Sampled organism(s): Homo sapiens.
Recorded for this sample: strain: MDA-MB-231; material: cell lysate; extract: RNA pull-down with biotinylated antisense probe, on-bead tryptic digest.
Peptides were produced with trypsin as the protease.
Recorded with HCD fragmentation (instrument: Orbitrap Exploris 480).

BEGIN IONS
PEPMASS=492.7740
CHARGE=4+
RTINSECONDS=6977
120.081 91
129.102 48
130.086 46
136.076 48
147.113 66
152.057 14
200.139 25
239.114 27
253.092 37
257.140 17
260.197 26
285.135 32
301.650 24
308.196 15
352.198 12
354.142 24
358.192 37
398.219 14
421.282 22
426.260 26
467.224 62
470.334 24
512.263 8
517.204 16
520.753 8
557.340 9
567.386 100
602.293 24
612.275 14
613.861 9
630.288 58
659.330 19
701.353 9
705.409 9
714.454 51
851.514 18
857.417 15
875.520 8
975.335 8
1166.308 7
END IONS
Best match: LTHDYINLFHFPPLIK
Posterior probability: 99%
PTMs: none | Formula: C97H142N22O22 | Error: -0.0 ppm | Explained intensity: 84% | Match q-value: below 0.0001 | Organism: Homo sapiens | Order not shown by the fragments: L1-H3, I6-N7, L8-F9, P13-L14
Ion assignments: y1 (147.113), y2 (260.197), y4 (470.334), y5 (567.386), y6 (714.454), y7 (851.514), y7 2+ (426.260), b3 (352.198), b4 (467.224), b5 (630.288), b7 (857.417), b11 2+ (701.353), y1-H2O (129.102), y1-NH3 (130.086), b5-H2O (612.275), a5 (602.293), int(TH) (239.114), int(HD) (253.092), int(FH-CO) (257.140), int(FH) (285.135), int(PPL) (308.196), int(THD) (354.142), int(LFH) (398.219), int(PPLI) (421.282), int(NLFH) (512.263), int(THDY) (517.204), Imm-F (120.081), Imm-Y (136.076)